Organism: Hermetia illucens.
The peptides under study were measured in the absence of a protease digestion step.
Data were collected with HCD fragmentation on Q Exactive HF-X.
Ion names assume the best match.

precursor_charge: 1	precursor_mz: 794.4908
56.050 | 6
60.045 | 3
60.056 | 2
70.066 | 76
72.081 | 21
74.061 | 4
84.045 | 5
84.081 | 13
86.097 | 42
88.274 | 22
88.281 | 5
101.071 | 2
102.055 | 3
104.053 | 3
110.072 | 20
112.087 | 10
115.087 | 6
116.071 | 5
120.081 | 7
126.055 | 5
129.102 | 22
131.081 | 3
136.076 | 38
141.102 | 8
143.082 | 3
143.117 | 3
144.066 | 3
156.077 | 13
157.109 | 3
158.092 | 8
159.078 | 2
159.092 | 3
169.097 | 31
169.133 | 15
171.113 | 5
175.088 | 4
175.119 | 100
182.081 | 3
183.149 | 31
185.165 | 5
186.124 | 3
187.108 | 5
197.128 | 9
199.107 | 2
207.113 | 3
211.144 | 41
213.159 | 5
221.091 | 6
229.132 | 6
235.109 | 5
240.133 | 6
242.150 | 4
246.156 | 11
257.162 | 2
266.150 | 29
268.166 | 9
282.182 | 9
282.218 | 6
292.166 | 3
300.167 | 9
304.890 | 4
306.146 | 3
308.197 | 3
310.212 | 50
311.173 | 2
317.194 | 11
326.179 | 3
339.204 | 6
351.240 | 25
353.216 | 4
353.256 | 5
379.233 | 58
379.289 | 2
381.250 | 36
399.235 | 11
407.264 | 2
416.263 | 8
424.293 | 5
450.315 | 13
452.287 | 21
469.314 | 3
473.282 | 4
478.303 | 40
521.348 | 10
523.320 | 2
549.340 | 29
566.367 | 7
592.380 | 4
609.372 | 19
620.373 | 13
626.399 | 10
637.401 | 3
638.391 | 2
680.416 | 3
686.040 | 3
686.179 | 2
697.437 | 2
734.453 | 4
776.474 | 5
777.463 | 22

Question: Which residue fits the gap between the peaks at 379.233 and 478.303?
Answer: The observed gap, 99.070, agrees with the residue mass of valine (V), 99.068.

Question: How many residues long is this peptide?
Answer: 8 residues in total.

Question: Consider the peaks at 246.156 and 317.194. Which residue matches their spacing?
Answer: gap=71.038; residue=alanine (A); residue mass=71.037

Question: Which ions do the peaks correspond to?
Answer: P immonium at 70.07 | V immonium at 72.08 | L/I immonium at 86.10 | R-17 immonium at 112.09 | AA-28 internal at 115.09 | a2 at 141.10 | AA internal at 143.08 | VA-28 internal at 143.12 | y1-18 at 157.11 | b2 at 169.10 | VA internal at 171.11 | y1 at 175.12 | PI-28 internal at 183.15 | IV-28 internal at 185.17 | PI internal at 211.14 | IV internal at 213.16 | VAA internal at 242.15 | y2 at 246.16 | b3 at 266.15 | API internal at 282.18 | PIV internal at 310.21 | y3 at 317.19 | a4 at 351.24 | b4 at 379.23 | APIV internal at 381.25 | y4-17 at 399.24 | y4 at 416.26 | PIVAA internal at 452.29 | b5 at 478.30 | a6 at 521.35 | b6 at 549.34 | a7 at 592.38 | y6-17 at 609.37 | b7 at 620.37 | y6 at 626.40 | y7 at 697.44 | precursor-18 at 776.47 | precursor-17 at 777.46

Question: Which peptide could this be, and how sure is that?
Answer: PAPIVAAR [99%]